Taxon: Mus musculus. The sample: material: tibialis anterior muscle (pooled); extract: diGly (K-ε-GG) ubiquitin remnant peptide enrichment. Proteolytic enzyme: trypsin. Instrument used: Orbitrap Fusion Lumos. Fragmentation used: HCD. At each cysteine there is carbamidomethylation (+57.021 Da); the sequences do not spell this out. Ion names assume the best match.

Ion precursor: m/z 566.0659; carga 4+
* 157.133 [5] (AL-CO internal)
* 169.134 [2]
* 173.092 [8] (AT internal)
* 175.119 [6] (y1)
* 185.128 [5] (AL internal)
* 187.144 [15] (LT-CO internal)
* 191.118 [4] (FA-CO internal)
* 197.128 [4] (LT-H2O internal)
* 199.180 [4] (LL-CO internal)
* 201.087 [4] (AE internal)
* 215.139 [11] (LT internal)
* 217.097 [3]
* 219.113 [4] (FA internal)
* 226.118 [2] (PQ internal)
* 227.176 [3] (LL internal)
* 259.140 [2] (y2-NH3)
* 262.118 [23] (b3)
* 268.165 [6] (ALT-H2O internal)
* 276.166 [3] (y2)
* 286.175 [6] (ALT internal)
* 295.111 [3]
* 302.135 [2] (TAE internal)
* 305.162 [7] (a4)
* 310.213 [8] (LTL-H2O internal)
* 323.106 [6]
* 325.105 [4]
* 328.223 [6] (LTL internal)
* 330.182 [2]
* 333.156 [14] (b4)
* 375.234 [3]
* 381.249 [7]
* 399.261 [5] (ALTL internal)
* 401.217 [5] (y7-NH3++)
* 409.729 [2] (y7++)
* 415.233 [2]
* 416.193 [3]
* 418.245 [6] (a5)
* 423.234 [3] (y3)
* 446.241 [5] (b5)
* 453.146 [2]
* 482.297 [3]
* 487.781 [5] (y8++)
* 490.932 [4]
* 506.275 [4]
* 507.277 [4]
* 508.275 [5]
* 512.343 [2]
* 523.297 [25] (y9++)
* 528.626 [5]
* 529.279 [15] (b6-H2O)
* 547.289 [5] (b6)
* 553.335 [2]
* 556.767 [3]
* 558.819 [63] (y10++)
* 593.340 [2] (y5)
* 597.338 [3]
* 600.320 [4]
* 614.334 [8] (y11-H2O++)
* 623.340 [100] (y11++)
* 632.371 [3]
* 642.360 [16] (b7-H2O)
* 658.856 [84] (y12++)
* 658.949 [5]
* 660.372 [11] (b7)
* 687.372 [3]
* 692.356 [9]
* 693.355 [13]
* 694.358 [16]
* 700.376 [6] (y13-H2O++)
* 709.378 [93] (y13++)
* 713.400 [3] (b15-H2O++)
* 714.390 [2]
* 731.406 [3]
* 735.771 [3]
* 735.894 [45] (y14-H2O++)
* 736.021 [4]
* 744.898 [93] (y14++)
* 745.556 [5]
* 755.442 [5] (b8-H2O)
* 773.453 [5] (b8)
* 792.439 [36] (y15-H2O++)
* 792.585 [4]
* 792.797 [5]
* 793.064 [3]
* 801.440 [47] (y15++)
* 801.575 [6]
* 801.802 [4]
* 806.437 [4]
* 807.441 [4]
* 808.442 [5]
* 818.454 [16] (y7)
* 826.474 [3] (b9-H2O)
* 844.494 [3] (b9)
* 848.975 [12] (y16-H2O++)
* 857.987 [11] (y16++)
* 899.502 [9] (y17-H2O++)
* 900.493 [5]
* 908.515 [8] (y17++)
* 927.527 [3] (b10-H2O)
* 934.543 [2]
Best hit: GGFALTLLATAEAARPQGLFTR (99%)
Modifications: none | Formula: C102H165N29O29 | Monoisotopic mass: 2260.2328 Da | Mass error: +0.7 ppm | Bond coverage: 17 of 21 | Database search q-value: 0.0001 | Organism: Mus musculus | Measured neutral mass: 2260.234 Da | Stretches of unproven order: G1-F3, P16-Q17, G18-L19